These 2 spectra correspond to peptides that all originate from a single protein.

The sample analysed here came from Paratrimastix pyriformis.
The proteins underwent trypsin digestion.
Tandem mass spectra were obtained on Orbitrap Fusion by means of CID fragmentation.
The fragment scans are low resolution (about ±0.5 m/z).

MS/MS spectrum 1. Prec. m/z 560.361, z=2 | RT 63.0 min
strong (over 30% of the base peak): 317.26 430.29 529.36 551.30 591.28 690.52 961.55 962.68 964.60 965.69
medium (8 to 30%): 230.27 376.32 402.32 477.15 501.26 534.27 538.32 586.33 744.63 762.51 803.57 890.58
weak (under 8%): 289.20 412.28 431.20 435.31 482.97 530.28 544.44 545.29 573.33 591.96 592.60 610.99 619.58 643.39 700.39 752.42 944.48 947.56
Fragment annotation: 591.28 (y4); 529.36 (b3); 690.52 (y5); 551.30 (prec-H2O 2+); 430.29 (b2); 317.26 (b1); 803.57 (y6); 534.27 (y3); 376.32 (y1); 586.33 (b4); 501.26 (a3); 402.32 (a2); 744.63 (b6); 477.15 (y2); 643.39 (b5); 289.20 (a1); 412.28 (b2-H2O); 530.28 (b3 isotope); 431.20 (b2 isotope); 573.33 (y4-H2O)
Top candidate: (+229.16)-SLVGGTK(+229.16)
Probability correct: 99%

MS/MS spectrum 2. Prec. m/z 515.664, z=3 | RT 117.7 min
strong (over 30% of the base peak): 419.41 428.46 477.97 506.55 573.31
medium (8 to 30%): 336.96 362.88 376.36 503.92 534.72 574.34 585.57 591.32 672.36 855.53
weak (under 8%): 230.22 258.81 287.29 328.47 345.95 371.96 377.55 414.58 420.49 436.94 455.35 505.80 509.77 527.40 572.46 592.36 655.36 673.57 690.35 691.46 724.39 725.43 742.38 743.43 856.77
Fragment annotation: 477.97 (b7 2+); 428.46 (b6 2+); 419.41 (b6-H2O 2+); 573.31 (y4-H2O); 506.55 (b8 2+); 585.57 (b10 2+); 591.32 (y4); 534.72 (b9 2+); 376.36 (y1); 855.53 (b6); 336.96 (y5-H2O 2+); 574.34 (y4-H2O isotope); 672.36 (y5-H2O); 362.88 (b5-H2O 2+); 742.38 (b5); 592.36 (y4 isotope); 690.35 (y5); 724.39 (b5-H2O); 345.95 (y5 2+); 371.96 (b5 2+); 655.36 (b4); 743.43 (b5 isotope); 377.55 (y1 isotope); 691.46 (y5 isotope)
Top candidate: (+229.16)-ALLQSLVGGTK(+229.16)
Probability correct: 99%

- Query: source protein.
  Aminoacyl-histidine dipeptidase (PAPYR_4967, A0ABQ8UIW2).

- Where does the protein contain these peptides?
  ALLQSLVGGTK (252-262), SLVGGTK (256-262).

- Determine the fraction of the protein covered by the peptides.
  Coverage: 11 of 497 residues, 2%.